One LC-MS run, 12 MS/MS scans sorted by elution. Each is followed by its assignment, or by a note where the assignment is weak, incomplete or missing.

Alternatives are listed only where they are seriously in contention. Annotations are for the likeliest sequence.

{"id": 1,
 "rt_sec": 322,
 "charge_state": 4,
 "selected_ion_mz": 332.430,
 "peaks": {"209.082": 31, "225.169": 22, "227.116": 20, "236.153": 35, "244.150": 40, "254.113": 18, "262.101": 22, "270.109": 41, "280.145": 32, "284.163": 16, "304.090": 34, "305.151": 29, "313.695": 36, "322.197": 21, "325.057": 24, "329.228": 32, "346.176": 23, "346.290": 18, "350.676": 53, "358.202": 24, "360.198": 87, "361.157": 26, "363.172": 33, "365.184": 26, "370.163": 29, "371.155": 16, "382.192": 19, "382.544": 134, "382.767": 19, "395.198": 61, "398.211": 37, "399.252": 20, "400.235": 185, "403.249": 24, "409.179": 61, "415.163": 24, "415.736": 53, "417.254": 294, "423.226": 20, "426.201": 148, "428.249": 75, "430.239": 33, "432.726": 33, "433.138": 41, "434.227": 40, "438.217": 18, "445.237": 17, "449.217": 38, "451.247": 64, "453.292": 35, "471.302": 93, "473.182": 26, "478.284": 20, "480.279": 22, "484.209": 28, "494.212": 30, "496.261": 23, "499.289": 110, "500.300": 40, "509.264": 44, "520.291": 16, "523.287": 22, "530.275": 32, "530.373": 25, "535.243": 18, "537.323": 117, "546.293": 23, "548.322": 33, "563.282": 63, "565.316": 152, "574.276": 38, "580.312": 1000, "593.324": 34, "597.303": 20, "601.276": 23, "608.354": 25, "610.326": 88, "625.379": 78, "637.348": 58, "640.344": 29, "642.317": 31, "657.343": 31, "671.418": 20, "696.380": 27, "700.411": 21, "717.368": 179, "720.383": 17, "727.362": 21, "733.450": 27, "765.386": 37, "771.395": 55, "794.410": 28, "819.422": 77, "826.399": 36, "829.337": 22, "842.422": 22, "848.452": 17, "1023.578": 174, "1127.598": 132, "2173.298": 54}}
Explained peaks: no ion series assigned
Top hit: no confident match

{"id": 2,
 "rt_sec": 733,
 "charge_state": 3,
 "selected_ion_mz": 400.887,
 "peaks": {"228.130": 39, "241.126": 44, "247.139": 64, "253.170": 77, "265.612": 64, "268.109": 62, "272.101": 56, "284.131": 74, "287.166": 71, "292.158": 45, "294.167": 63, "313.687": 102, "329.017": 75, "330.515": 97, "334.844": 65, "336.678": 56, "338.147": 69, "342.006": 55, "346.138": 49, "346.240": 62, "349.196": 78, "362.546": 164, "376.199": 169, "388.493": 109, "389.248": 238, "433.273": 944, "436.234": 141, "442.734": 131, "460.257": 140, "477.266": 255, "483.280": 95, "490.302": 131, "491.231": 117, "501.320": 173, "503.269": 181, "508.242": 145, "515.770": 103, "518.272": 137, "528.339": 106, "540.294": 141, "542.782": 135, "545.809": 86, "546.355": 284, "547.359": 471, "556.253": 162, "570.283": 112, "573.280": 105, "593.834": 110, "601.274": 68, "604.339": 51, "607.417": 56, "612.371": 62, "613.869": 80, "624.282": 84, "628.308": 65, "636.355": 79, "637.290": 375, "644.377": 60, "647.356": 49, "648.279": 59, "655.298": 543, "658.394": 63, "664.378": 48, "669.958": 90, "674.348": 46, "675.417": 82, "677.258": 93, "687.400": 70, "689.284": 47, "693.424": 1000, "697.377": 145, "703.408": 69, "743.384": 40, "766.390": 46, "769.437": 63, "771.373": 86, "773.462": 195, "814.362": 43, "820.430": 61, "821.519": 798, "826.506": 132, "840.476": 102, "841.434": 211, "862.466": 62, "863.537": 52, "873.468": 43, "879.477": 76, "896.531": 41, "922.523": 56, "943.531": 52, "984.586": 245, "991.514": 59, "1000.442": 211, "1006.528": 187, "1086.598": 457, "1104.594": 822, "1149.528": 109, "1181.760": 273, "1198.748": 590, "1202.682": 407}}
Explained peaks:
287.166 int SKA
346.240 y3
362.546 y9+++
389.248 int KFI
433.273 y4
508.242 b4
528.339 y5-H2O
546.355 y5
637.290 b5-H2O
655.298 b5
675.417 y6-H2O
693.424 y6
821.519 y7
984.586 y8
Top hit: DTYKFISKAK
Confidence: 90%
Protein: Protein phosphatase Slingshot homolog 2 (SSH2, Q76I76)

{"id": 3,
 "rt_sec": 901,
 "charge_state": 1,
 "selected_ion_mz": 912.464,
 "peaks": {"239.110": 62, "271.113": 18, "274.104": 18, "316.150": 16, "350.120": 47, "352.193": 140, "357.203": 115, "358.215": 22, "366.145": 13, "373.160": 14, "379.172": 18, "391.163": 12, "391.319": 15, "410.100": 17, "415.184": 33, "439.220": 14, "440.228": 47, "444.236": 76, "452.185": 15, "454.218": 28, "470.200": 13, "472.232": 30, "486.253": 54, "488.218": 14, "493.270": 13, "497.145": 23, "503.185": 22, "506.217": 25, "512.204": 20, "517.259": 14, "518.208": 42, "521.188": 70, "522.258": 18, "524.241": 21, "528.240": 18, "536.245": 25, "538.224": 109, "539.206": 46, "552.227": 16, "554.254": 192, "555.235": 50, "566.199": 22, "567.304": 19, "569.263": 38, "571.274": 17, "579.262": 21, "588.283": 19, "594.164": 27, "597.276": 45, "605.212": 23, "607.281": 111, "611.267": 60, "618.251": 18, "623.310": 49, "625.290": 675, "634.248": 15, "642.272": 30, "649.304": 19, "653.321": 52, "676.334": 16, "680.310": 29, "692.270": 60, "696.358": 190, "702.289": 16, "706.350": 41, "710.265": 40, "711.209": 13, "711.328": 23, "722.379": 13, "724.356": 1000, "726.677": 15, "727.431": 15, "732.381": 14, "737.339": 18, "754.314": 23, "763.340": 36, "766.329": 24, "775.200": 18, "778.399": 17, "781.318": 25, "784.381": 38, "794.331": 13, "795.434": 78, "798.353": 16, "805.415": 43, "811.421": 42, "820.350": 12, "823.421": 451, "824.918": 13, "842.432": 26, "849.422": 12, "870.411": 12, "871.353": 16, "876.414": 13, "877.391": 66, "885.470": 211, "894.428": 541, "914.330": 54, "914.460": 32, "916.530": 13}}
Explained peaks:
239.110 b2
274.104 int SDA
316.150 int ISD
352.193 b3
439.220 b4
536.245 b5-H2O
554.254 b5
607.281 b6-H2O
625.290 b6
696.358 a7
706.350 b7-H2O
724.356 b7
795.434 a8
805.415 b8-H2O
811.421 y8
823.421 b8
Top hit: THISDAVVA
Confidence: 95%
Protein: Centrosome-associated protein 350 (CEP350, Q5VT06)

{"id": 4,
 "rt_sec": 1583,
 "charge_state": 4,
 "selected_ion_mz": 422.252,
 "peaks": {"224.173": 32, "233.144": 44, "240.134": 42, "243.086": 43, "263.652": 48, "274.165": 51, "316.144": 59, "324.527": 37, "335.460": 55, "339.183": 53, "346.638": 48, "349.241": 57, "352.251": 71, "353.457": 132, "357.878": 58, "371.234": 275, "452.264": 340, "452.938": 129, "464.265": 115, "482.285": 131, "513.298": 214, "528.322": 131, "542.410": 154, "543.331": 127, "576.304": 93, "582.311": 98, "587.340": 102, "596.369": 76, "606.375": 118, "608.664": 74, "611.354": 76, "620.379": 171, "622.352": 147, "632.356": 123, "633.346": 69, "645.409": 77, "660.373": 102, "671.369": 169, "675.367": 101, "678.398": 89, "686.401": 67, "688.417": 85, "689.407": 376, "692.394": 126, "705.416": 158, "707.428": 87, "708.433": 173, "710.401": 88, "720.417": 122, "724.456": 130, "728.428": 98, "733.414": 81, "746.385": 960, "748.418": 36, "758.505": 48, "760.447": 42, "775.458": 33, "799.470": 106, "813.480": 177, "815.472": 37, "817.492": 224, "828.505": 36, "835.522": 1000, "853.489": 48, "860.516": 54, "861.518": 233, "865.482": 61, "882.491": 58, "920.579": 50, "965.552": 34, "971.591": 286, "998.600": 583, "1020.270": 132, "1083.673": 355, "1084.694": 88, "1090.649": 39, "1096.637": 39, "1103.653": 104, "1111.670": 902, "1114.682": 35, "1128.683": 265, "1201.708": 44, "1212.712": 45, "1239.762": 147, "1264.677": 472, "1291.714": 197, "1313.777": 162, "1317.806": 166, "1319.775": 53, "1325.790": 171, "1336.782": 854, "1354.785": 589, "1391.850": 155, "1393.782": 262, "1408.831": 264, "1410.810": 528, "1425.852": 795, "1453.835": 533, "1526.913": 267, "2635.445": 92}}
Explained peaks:
233.144 y2
316.144 int DVT
371.234 b9+++
452.264 b11+++
606.375 b5
620.379 b10++
671.369 y6-NH3
688.417 y6
689.407 b6-H2O
707.428 b6
817.492 b7-H2O
835.522 b7
998.600 b8
1083.673 a9
1084.694 a9 M+1
1111.670 b9
1239.762 b10
1336.782 b11-H2O
1354.785 b11
1425.852 a12
1453.835 b12
Top hit: HIRKATKYLKDVTL
Confidence: 65%

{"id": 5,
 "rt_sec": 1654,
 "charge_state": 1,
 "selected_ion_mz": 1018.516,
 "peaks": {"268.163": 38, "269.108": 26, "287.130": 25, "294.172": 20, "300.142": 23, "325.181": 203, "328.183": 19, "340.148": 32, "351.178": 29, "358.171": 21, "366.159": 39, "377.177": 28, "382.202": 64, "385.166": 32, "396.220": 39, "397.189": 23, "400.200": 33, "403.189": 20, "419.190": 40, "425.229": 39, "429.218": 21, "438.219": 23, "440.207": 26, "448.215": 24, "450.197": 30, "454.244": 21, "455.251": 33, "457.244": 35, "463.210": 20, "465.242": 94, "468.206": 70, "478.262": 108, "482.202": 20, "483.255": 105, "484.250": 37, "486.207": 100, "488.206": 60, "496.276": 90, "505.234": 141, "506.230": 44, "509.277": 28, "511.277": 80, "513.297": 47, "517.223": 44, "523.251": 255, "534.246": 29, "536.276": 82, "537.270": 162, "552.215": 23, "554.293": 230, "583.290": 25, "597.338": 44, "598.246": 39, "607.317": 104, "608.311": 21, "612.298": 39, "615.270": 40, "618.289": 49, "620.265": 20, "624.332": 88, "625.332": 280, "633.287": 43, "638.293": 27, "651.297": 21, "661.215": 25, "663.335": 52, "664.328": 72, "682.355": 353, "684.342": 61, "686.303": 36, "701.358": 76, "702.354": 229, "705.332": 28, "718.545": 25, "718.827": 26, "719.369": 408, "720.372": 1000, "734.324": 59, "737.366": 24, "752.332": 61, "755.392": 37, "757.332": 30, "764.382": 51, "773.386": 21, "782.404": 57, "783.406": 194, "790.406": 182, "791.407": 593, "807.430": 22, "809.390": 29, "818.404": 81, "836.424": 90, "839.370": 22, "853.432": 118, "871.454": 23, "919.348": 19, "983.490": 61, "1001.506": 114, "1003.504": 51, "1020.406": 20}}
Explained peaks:
366.159 y3
465.242 y4
483.255 b5
484.250 b5 M+1
536.276 y5
537.270 b6-NH3
554.293 b6
607.317 y6
608.311 y6 M+1
764.382 b8-H2O
782.404 b8
836.424 b9-NH3
853.432 b9
1001.506 precursor-NH3
Top hit: QSPVAAVEAF
Confidence: 80%
Alternative assignments: SQPVAAVEAF (10%)
The peaks leave doubt about the order of one residue pair.
Likely co-fragmented peptide: EVAPVQGTAF (1+, m/z 1018.52): b5 496.276, y5 523.251, b6 624.332, y7 719.369, y8 790.406

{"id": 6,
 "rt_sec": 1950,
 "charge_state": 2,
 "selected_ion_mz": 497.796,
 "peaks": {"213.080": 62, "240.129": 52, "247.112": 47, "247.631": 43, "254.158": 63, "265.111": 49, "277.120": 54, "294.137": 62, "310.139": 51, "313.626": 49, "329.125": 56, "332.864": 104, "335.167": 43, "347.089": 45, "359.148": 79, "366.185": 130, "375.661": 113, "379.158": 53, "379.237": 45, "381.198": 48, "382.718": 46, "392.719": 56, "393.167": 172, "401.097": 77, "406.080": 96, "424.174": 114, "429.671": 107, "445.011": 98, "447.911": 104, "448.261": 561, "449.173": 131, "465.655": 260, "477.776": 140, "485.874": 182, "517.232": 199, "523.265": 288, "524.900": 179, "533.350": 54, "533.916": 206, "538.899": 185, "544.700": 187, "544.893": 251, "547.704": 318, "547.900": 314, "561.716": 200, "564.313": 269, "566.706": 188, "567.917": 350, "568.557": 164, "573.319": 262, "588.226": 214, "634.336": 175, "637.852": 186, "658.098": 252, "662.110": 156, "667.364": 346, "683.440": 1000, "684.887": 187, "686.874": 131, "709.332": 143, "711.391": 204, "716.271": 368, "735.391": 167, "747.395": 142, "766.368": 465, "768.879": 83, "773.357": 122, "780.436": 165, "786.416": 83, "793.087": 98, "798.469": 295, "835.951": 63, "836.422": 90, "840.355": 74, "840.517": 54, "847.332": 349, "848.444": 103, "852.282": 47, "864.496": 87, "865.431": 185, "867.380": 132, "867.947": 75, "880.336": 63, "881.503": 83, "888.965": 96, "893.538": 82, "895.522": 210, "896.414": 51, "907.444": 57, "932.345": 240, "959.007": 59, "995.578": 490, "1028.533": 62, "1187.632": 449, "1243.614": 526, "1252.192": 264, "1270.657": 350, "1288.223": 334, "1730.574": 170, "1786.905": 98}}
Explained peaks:
294.137 b3-H2O
448.261 y8++
683.440 y6
735.391 b7
798.469 y7
895.522 y8
Top hit: VPDPNVIKL
Confidence: 90%

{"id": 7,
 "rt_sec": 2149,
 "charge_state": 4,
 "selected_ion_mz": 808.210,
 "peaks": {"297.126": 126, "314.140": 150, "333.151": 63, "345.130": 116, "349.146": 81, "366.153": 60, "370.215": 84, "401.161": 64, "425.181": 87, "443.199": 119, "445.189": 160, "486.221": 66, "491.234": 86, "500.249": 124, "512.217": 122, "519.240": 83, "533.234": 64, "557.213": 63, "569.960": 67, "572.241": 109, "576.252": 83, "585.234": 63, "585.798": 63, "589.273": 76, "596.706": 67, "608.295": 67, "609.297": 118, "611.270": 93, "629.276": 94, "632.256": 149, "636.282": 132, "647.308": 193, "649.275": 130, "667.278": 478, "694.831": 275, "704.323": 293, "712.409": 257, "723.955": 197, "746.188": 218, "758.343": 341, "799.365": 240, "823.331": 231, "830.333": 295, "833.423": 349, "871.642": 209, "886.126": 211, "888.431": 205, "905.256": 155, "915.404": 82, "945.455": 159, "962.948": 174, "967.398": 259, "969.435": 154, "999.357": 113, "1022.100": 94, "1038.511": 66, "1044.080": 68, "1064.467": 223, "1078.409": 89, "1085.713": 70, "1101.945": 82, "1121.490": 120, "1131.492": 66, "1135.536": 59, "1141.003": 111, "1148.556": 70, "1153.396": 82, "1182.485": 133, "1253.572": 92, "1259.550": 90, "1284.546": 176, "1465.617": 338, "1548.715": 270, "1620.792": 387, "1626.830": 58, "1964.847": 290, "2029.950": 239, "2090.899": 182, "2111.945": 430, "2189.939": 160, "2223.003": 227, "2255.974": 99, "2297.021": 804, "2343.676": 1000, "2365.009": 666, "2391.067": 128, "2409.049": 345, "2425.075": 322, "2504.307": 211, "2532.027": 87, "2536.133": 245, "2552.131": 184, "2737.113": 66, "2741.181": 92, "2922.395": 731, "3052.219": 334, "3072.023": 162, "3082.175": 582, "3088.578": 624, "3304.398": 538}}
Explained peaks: no ion series assigned
Top hit: no reliable match
Some peaks fit a peptide that may have been co-isolated: QGQFWGQKPWSQHYHQGYY (3+, m/z 809.03): y5 667.278, b6 704.323, y7 967.398, y9 1182.485, y11 1465.617, y16 2111.945, y18 2297.021

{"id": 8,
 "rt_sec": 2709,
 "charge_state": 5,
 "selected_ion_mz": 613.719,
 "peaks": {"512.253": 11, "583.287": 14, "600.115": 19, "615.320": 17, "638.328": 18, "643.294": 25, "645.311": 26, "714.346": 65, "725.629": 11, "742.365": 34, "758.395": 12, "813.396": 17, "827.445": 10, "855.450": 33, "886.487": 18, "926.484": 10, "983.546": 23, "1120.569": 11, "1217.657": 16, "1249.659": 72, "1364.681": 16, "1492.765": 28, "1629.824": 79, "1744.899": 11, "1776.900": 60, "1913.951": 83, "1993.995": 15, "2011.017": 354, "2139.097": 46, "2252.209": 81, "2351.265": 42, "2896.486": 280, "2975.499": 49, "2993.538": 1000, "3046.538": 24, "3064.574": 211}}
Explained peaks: no ion series assigned
Top hit: unidentified

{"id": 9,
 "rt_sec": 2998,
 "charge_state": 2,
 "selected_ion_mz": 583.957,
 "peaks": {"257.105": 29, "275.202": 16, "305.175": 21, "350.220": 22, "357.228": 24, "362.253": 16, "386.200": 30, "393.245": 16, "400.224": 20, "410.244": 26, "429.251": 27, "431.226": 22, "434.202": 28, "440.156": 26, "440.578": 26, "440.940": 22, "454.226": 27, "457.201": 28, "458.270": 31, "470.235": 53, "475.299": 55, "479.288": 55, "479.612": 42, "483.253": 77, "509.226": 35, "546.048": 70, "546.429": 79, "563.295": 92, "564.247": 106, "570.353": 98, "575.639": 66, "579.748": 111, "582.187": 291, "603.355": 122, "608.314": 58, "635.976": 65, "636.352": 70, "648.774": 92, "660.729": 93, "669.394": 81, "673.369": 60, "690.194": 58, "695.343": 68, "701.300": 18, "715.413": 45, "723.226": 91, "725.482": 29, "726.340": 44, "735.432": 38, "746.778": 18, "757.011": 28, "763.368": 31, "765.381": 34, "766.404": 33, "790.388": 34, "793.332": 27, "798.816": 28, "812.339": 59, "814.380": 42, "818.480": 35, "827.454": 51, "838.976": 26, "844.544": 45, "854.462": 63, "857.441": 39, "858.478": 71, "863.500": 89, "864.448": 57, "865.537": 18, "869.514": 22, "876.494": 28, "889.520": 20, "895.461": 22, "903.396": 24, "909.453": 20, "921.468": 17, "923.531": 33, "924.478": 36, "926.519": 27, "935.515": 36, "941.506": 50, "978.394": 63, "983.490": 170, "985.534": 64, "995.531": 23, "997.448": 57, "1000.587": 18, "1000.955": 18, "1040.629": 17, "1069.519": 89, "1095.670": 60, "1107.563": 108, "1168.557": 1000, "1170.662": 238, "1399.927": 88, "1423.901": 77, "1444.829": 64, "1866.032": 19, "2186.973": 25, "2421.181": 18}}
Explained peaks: no ion series assigned
Top hit: unknown

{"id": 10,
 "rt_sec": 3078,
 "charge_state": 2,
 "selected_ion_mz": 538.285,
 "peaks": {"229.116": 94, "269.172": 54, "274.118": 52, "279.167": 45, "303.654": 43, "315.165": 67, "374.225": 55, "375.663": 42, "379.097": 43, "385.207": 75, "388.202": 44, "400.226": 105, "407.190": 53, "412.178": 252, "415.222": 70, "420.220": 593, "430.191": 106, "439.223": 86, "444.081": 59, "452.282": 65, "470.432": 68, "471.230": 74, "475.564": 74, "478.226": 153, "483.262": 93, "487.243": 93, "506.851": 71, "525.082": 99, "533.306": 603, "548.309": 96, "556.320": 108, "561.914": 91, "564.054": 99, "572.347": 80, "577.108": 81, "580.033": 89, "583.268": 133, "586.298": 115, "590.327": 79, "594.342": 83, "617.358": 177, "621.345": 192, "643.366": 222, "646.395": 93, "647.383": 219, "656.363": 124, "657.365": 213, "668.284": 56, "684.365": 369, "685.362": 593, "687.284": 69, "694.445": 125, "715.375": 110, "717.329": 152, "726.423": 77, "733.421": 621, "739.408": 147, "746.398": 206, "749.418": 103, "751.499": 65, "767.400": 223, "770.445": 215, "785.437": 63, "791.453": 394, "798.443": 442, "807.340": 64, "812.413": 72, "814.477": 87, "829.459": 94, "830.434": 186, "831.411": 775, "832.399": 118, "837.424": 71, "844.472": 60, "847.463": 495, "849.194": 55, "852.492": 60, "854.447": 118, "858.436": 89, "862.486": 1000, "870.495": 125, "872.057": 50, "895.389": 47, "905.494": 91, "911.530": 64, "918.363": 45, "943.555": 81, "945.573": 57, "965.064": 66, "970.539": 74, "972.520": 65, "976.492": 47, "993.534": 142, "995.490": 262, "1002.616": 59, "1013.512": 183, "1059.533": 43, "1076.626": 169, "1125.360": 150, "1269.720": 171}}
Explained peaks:
229.116 b2
274.118 y2-H2O
315.165 a3
412.178 b4-H2O
415.222 y7-H2O++
420.220 y3
430.191 b4
533.306 y4
646.395 y5
656.363 b6
733.421 y6
829.459 y7-H2O
830.434 y7-NH3
847.463 y7
854.447 b8-NH3
Top hit: DLNSLIKSW
Confidence: 90%
Protein: Cytoplasmic dynein 2 heavy chain 1 (DYNC2H1, Q8NCM8)

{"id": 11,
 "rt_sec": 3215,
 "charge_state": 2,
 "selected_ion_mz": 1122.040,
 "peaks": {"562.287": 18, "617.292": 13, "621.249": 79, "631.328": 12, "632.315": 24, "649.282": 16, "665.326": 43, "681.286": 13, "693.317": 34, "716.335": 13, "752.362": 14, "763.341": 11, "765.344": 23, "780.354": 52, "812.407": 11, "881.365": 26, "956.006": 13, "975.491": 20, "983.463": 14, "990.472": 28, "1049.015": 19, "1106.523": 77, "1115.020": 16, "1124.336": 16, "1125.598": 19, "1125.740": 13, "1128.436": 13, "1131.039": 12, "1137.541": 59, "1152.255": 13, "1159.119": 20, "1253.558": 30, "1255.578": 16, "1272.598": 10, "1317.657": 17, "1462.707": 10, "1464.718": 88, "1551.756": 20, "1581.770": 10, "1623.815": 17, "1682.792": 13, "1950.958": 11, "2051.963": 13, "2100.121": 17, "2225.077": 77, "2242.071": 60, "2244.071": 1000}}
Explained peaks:
631.328 y6-H2O
632.315 y6-NH3
763.341 b7
990.472 b9
1049.015 y19-NH3++
1106.523 y10
1137.541 b10
1253.558 y11
1462.707 b13-H2O
1581.770 y14
Top hit: EEAFQGTKVFVM[Oxidation]PNGMLKSN
Confidence: 35%
Alternative assignments: EEAFQGTKVFVMPNGM[Oxidation]LKSN (25%)
Localization is not certain.

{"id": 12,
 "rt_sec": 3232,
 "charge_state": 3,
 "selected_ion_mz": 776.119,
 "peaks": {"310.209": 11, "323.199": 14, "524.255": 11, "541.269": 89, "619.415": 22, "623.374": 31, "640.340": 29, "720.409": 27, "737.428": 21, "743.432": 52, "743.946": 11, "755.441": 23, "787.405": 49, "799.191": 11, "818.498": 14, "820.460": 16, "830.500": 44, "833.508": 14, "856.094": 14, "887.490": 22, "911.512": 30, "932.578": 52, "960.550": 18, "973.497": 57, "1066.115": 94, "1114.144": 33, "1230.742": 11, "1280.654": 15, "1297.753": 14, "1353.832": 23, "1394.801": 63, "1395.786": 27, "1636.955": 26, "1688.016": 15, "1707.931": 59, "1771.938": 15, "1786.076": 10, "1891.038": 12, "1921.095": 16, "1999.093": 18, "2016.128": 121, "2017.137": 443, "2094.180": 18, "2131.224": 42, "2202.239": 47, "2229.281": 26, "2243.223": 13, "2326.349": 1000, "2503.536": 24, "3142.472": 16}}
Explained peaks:
310.209 b3
541.269 y5
619.415 b6
623.374 int PVIAEL
640.340 y6
787.405 y7
932.578 b9
960.550 y18++
973.497 y9
1114.144 y21++
1353.832 b13
1707.931 y16
1786.076 b17
1999.093 y19-H2O
2017.137 y19
2326.349 precursor
Top hit: VPLPVIAELPPKVSVFVPPRDG
Confidence: 99%

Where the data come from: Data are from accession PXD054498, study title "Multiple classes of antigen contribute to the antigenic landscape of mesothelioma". Species: Homo sapiens. The study maps the HLA class I immunopeptidome of mesothelioma to find candidate vaccine antigens such as cancer-testis antigens, endogenous retrovirus peptides and modified peptides. This deposit holds four pleural effusion cell samples, one per patient with epithelioid mesothelioma, each analysed once; there is no control group. Experimental condition: material: pleural effusion cells; clinical group: epithelioid malignant pleural mesothelioma; extract: HLA class I peptides (W6/32 immunoprecipitation). The peptides were measured without protease digestion. Instrument | Bruker Daltonics timsTOF series.